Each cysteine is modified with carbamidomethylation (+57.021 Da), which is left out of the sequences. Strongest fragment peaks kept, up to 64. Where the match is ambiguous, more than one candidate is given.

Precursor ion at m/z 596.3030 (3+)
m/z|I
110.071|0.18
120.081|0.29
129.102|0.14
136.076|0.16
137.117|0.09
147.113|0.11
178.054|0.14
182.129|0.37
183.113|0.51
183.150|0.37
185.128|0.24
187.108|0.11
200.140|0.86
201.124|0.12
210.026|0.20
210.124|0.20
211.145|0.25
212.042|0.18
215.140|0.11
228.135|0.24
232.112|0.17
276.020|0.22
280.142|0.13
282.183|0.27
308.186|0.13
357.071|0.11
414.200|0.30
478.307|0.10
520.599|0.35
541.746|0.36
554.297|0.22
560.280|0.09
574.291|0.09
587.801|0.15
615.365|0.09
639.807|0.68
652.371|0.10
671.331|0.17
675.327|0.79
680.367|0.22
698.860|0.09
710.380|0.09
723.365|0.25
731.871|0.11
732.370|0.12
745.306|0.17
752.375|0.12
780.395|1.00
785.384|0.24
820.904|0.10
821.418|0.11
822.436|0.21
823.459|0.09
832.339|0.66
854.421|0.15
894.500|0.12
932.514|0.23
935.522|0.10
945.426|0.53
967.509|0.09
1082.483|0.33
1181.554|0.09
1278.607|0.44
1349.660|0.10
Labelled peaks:
110.071: H immonium
183.113: internal LS-H2O
183.150: internal PI-CO
185.128: y1
200.140: a2
201.124: internal LS
210.124: b2-H2O
211.145: internal PI
228.135: b2
282.183: internal PIA
414.200: y4
478.307: internal PIAPV
520.599: y15 3+
541.746: y10 2+
615.365: internal PIAPVH
639.807: y12 2+
675.327: y13 2+
731.871: y14 2+
732.370: y14 2+ isotope
745.306: y7
780.395: y15 2+
821.418: y16-NH3 2+
832.339: y8
945.426: y9
1082.483: y10
1181.554: y11
1278.607: y12
Candidates, best first:
1) QVPIAPVHLSSEDGGDR[Label:13C(6)15N(4)] 99%
Formula: C69[13C]6H121N19[15N]4O27; Calculated mass: 1785.8885 Da; Error: -0.7 ppm; Cleavages seen: 11 of 16; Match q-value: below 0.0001; Protein's organism: Homo sapiens

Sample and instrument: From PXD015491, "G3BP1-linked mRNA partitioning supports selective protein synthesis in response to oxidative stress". Material from Homo sapiens was analysed. Sample conditions: strain: PC-3; material: cells; extract: streptavidin pull-down of APEX-biotinylated proteins; silac mix: light empty-vector APEX control and heavy APEX-G3BP1. Proteins were digested with trypsin. These are HCD spectra acquired on Orbitrap Fusion Lumos.